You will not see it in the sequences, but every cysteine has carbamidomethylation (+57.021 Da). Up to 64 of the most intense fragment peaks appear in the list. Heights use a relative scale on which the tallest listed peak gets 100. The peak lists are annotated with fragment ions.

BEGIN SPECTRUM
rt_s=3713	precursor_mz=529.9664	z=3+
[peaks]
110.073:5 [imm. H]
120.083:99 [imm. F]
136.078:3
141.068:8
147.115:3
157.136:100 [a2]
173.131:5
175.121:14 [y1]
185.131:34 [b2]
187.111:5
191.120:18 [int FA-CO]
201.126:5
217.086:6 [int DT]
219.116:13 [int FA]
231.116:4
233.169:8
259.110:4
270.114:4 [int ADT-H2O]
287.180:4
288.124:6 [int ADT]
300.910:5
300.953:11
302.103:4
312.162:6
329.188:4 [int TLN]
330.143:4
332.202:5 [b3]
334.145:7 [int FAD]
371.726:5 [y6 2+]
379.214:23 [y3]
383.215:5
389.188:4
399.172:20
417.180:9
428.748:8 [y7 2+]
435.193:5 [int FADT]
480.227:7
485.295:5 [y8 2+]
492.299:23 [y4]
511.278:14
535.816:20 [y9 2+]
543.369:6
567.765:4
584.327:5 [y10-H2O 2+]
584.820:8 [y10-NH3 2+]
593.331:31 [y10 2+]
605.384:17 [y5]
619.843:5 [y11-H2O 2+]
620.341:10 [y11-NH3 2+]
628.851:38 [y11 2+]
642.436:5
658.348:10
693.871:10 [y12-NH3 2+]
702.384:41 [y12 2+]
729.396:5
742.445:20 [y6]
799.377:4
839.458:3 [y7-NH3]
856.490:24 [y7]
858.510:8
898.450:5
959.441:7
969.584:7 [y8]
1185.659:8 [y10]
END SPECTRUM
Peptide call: ALFADTLNHLIGFR, 0.99
PTMs: none
Formula: C74H114N20O19
Theoretical neutral mass: 1586.8569 Da
Error: +12.9 ppm
Cleavages seen: 11 of 13
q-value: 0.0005
Specificity: one end was not made by the enzyme

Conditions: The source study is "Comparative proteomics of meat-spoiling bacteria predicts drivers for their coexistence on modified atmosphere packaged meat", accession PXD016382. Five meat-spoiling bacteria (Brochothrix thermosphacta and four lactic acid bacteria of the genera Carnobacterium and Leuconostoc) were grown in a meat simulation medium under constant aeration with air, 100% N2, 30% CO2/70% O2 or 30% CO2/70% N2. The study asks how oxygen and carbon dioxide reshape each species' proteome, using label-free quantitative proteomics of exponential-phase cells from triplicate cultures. The proteins had been digested by trypsin. Mass spectrometer: Q Exactive HF-X. Fragmentation method: HCD.